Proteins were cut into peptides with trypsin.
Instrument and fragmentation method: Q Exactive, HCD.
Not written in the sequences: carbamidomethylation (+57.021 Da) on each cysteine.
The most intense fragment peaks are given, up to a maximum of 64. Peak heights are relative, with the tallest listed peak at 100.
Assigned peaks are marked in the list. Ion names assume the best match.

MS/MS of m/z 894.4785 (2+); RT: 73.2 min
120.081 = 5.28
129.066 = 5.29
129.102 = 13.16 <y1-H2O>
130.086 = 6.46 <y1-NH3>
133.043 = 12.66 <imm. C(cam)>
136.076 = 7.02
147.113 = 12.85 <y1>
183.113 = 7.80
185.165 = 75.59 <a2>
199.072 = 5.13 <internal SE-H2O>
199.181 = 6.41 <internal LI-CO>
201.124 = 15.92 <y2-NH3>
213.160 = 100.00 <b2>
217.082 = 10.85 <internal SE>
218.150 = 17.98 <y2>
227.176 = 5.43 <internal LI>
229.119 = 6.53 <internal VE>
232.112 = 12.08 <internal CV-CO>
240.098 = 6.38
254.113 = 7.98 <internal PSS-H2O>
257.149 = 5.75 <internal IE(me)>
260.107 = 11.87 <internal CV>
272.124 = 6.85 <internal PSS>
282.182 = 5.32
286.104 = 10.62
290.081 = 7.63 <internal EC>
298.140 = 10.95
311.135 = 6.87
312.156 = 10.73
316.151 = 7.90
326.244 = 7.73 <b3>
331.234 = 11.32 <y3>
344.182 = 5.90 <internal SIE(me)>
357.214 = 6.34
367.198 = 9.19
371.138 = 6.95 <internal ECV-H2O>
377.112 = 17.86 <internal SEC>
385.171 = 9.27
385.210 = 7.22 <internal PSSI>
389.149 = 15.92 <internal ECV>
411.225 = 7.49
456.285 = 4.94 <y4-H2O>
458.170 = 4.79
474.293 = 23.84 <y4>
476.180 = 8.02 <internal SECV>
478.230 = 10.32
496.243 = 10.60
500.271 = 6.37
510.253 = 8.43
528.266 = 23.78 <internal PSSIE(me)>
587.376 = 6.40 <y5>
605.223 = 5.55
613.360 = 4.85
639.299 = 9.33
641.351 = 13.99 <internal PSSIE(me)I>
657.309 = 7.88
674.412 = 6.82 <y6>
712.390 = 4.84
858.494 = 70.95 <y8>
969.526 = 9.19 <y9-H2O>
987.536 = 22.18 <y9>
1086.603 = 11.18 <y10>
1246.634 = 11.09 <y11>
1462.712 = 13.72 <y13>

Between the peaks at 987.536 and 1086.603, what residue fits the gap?
The residue matching the gap of 99.067 is valine (V), residue mass 99.068.

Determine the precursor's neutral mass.
Multiplying (m/z − 1.00728) by 2 gives a neutral mass of 1786.942 Da.

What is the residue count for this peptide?
The peptide has 16 residues.

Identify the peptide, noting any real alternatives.
VLISECVEPSSIE(me)IAK
Estimated probability: 90%

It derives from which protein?
Glycine cleavage system P protein, subunit 1 (gcvP1, Q73M84), residues 151 to 166.

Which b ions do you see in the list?
b2 and b3.

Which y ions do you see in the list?
y1, y2, y3, y4, y5, y6, y8, y9, y10, y11 and y13.

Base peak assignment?
m/z 213.160 is due to b2, that is, the first 2 residues (VL), charge 1+.